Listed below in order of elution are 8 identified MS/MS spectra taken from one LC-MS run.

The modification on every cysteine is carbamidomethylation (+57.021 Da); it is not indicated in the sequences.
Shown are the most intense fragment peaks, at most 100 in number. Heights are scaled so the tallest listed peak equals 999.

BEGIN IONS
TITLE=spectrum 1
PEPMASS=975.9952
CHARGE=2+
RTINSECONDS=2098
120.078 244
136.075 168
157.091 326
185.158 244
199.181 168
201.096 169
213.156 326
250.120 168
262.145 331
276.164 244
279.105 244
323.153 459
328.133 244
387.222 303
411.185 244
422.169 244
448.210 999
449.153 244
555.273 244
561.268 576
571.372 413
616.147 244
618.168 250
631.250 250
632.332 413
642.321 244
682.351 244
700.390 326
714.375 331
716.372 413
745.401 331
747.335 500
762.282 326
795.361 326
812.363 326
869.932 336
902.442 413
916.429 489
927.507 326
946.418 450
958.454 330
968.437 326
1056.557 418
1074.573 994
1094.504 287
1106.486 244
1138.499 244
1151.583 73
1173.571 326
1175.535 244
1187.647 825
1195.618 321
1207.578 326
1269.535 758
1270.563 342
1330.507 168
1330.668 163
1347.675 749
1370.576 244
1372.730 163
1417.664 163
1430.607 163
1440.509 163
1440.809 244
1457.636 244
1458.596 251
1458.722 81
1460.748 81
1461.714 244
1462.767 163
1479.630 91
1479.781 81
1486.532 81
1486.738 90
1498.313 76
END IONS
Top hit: LVYNNCLESILALADDK
Match confidence: firm, 99%
Could also be: none close
Monoisotopic mass: 1949.9768 Da
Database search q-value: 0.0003
Residues the ladder does not order: L1-V2, Y3-N4, E8-I10, A12-L13, A14-K17
Interpreted peaks: y4+ at 448.210 | y6+ +AL at 632.332 | y7+ +L at 745.401 | y10+ +ESI at 1074.573 | y11+ +L at 1187.647 | y12+ +C at 1347.675 | y13+ +N at 1461.714 | y15++ +YN at 869.932 | b2+ +LV at 213.156 | y9-H2O+ at 927.507 | y10-H2O+ at 1056.557 | y12-NH3+ at 1330.668 | b13-NH3+ at 1486.738 | Imm-Y at 136.075

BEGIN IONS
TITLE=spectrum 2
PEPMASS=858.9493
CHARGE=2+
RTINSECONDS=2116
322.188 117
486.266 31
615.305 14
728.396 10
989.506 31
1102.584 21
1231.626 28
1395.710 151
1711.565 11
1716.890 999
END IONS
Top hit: LRTDEIPEIVNDFR
Match confidence: good, 90%
Could also be: none close
Monoisotopic mass: 1715.8842 Da
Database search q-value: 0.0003
Residues the ladder does not order: L1-D4, P7-D12, F13-R14
Interpreted peaks: y2+ +FR at 322.188 | y8+ at 989.506 | y9+ +I at 1102.584 | y10+ +E at 1231.626 | b4+ at 486.266 | b5+ +E at 615.305 | b6+ +I at 728.396 | b12+ at 1395.710 | precursor+ at 1716.890

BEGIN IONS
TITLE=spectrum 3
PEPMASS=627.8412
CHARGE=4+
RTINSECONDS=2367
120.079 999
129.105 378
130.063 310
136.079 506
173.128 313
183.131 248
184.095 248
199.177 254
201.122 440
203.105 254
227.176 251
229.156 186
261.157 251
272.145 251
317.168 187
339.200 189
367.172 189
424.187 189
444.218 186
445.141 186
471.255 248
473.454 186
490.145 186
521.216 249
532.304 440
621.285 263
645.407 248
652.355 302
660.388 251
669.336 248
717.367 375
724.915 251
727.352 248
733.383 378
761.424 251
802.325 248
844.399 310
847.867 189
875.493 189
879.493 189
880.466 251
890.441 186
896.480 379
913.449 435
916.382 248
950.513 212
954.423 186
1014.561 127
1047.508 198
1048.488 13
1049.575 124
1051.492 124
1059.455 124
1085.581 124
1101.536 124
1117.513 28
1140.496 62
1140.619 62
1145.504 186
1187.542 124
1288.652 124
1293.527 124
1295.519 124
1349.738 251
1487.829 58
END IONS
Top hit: LILNESNEFVGDKVAYALSQGIK
Match confidence: good, 90%
Could also be: none close
Monoisotopic mass: 2507.3272 Da
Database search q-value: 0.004
Residues the ladder does not order: L3-E8, G11-V14, Y16-L18, S19-K23
Interpreted peaks: y5+ at 532.304 | y8+ +YAL at 879.493 | y9+ +A at 950.513 | y13+ at 1349.738 | y14++ +V at 724.915 | b2+ +LI at 227.176 | b8+ at 913.449 | b6-H2O+ at 652.355 | a2+ at 199.177 | Imm-F at 120.079

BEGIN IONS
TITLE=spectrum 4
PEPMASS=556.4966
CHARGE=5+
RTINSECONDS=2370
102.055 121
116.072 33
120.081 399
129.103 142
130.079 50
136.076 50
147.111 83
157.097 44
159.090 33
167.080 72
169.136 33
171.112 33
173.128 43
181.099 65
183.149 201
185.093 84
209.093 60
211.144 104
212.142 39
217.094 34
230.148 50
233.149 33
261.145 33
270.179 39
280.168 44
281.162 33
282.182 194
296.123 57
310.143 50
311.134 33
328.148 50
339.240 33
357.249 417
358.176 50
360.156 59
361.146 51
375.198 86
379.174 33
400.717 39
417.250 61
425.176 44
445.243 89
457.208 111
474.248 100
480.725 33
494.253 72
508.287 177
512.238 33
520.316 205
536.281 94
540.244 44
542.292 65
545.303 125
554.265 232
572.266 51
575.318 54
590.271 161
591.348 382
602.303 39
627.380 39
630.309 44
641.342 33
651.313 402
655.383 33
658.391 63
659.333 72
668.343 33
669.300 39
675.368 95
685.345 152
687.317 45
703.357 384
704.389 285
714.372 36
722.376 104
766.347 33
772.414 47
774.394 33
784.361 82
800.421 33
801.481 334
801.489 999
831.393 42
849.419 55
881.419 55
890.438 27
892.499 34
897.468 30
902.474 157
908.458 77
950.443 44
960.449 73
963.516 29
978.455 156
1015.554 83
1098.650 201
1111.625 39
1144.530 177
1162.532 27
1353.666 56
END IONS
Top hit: TKSESGLPPPPFDPTEPSIPIAYPIK
Match confidence: good, 90%
Could also be: none close
Monoisotopic mass: 2777.4527 Da
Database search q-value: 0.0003
Residues the ladder does not order: T1-K2, S3-G6, P10-D13, P14-E16, P17-I19, P20-I21, P24-I25
Interpreted peaks: y1+ +K at 147.111 | y3+ +PI at 357.249 | y4+ +Y at 520.316 | y5+ +A at 591.348 | y7+ +PI at 801.489 | y10+ +PSI at 1098.650 | b2+ +TK at 230.148 | b6+ at 590.271 | b7+ +L at 703.357 | b8+ +P at 800.421 | b8++ at 400.717 | b9+ +P at 897.468 | b13+ at 1353.666 | y1-H2O+ at 129.103 | y3-H2O+ at 339.240 | y13-H2O++ at 704.389 | b2-H2O+ at 212.142 | b6-H2O+ at 572.266 | b7-H2O+ at 685.345 | b13-H2O++ at 668.343 | a7+ at 675.368 | a8+ at 772.414 | internal PS-CO at 157.097 | internal PS-H2O at 167.080 | internal GL at 171.112 | internal LP-CO at 183.149 | internal PS at 185.093 | internal LP at 211.144 | internal PIA at 282.182 | internal PTE at 328.148 | internal PFD at 360.156 | internal PIAY at 445.243 | internal PPFD at 457.208 | internal PPPPF at 536.281 | internal PIAYP at 542.292 | internal PPPPFD at 651.313 | internal PIAYPI at 655.383 | Imm-E at 102.055 | Imm-F at 120.081 | Imm-Y at 136.076

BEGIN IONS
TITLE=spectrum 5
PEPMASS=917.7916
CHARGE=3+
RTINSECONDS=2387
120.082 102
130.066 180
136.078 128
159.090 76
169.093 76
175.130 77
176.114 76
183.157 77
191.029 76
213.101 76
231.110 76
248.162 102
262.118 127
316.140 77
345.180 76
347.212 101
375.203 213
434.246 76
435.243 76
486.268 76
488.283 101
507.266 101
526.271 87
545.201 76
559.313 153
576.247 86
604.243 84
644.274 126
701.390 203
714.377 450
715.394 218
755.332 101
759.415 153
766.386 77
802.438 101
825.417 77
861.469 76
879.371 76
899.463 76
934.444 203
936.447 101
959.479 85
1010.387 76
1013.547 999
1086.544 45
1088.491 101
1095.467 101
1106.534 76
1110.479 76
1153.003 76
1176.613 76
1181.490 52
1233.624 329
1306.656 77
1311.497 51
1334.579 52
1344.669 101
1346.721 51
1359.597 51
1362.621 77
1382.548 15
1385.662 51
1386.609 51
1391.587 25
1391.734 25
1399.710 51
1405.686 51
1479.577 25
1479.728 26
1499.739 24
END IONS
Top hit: GGFLIAEATGVSESAQGYPNTPGIWTK
Match confidence: good, 90%
Could also be: none close
Monoisotopic mass: 2750.3552 Da
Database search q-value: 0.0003
Residues the ladder does not order: G1-F3, E7-A8, T9-Q16, P19-N20, P22-I24, T26-K27
Interpreted peaks: y2+ +TK at 248.162 | y3+ +W at 434.246 | y6+ +PGI at 701.390 | y7+ +T at 802.438 | y9+ +PN at 1013.547 | y9++ at 507.266 | y10+ +Y at 1176.613 | y11+ +G at 1233.624 | b3+ +GGF at 262.118 | b4+ +L at 375.203 | b5+ +I at 488.283 | b6+ +A at 559.313 | b8+ +EA at 759.415 | y12-NH3+ at 1344.669 | b10-H2O+ at 899.463 | Imm-F at 120.082 | Imm-Y at 136.078 | Imm-W at 159.090

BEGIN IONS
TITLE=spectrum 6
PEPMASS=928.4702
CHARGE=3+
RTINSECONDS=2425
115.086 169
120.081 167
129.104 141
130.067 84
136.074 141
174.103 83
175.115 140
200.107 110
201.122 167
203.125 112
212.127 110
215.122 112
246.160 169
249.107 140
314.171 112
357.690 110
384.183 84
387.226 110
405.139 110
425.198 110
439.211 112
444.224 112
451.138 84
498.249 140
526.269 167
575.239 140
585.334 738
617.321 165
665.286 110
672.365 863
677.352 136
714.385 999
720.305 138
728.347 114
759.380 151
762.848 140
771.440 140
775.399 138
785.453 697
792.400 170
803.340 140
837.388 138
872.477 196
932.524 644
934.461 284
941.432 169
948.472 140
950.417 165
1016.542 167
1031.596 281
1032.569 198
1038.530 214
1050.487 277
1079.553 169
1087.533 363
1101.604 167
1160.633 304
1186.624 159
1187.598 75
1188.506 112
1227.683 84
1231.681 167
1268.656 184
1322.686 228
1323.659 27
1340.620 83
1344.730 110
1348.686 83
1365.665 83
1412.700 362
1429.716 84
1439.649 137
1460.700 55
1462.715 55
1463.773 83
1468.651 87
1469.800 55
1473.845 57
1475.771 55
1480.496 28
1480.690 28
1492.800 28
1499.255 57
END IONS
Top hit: TM[Oxidation]DSTSLTSEKLELAEVFLSPAGNVK
Match confidence: good, 90%
Could also be: none close
Monoisotopic mass: 2782.3946 Da
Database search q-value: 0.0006
Residues the ladder does not order: T1-L7, T8-E13, P21-K26
Interpreted peaks: y6+ at 585.334 | y7+ +S at 672.365 | y8+ +L at 785.453 | y9+ +F at 932.524 | y10+ +V at 1031.596 | y11+ +E at 1160.633 | y12+ +A at 1231.681 | y13+ +L at 1344.730 | y19++ at 1016.542 | b13+ at 1439.649 | internal ELA at 314.171 | Imm-F at 120.081

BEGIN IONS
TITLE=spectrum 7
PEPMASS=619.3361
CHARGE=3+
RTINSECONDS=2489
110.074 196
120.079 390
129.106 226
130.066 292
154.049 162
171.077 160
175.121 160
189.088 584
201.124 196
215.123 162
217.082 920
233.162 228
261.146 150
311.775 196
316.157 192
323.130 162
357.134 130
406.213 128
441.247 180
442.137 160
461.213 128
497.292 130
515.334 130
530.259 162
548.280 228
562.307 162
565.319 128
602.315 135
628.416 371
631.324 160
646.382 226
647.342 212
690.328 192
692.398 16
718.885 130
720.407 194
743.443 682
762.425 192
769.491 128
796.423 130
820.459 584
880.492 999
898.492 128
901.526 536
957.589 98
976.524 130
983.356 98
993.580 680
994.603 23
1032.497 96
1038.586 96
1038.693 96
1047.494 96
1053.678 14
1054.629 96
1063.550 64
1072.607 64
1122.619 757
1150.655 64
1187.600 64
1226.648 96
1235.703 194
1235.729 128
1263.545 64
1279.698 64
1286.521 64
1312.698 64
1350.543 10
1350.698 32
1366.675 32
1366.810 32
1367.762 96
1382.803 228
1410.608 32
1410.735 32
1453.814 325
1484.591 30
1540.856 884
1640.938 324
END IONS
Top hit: SEVSAFLEIHDIAGLVR
Match confidence: firm, 99%
Could also be: none close
Monoisotopic mass: 1854.9840 Da
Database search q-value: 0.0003
Residues the ladder does not order: S1-E2, A13-V16
Interpreted peaks: y1+ +R at 175.121 | y5+ at 515.334 | y6+ +I at 628.416 | y7+ +D at 743.443 | y8+ +H at 880.492 | y9+ +I at 993.580 | y9++ at 497.292 | y10+ +E at 1122.619 | y11+ +L at 1235.703 | y12+ +F at 1382.803 | y13+ +A at 1453.814 | y14+ +S at 1540.856 | y15++ +V at 820.459 | b2+ +SE at 217.082 | y13-NH3++ at 718.885 | y14-NH3++ at 762.425 | b10-H2O++ at 548.280 | a2+ at 189.088 | Imm-H at 110.074 | Imm-F at 120.079

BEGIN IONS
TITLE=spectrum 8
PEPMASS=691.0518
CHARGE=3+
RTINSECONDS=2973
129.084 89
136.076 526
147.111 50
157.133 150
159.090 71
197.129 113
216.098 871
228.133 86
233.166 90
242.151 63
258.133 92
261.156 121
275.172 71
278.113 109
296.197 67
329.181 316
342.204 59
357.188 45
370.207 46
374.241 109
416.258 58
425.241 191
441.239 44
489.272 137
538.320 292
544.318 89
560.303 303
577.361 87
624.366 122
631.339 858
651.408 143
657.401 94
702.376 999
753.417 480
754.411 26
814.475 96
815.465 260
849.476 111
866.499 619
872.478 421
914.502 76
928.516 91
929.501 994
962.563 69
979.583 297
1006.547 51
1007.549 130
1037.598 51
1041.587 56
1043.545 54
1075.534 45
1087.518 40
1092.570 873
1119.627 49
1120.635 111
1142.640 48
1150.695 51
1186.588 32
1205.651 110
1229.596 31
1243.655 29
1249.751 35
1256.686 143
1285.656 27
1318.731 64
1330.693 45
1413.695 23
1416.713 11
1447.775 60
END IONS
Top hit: TNIPVVELIYGGLAAADVQK
Match confidence: firm, 99%
Could also be: none close
Monoisotopic mass: 2070.1361 Da
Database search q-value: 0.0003
Residues the ladder does not order: T1-N2, P4-V6
Interpreted peaks: y1+ +K at 147.111 | y2+ +Q at 275.172 | y3+ +V at 374.241 | y4+ +D at 489.272 | y5+ +A at 560.303 | y6+ +A at 631.339 | y7+ +A at 702.376 | y8+ +L at 815.465 | y9+ +G at 872.478 | y10+ +G at 929.501 | y11+ +Y at 1092.570 | y12+ +I at 1205.651 | y13+ +L at 1318.731 | y14+ +E at 1447.775 | y18++ at 928.516 | b2+ +TN at 216.098 | b3+ +I at 329.181 | b6+ +PVV at 624.366 | b7+ +E at 753.417 | b8+ +L at 866.499 | b9+ +I at 979.583 | b10+ +Y at 1142.640 | b12+ +GG at 1256.686 | y11-NH3+ at 1075.534 | b8-NH3+ at 849.476 | b9-NH3+ at 962.563 | internal PV at 197.129 | internal NI at 228.133 | internal GLA at 242.151 | internal YGG at 278.113 | internal PVV at 296.197 | internal VEL at 342.204 | internal PVVE at 425.241 | internal PVVEL at 538.320 | internal PVVELI at 651.408 | Imm-Y at 136.076

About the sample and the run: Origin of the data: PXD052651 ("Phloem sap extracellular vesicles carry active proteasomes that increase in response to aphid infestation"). The specimen is from Cucumis melo var. momordica. The study characterises the proteome of extracellular vesicles isolated from melon phloem sap and asks how it changes in response to aphid infestation. Vesicle samples from aphid-infested and non-infested plants were analysed; each run holds two pooled samples, with two runs per condition. Experimental condition: material: phloem sap extracellular vesicles. The digesting enzyme was trypsin. MS used: TripleTOF 5600.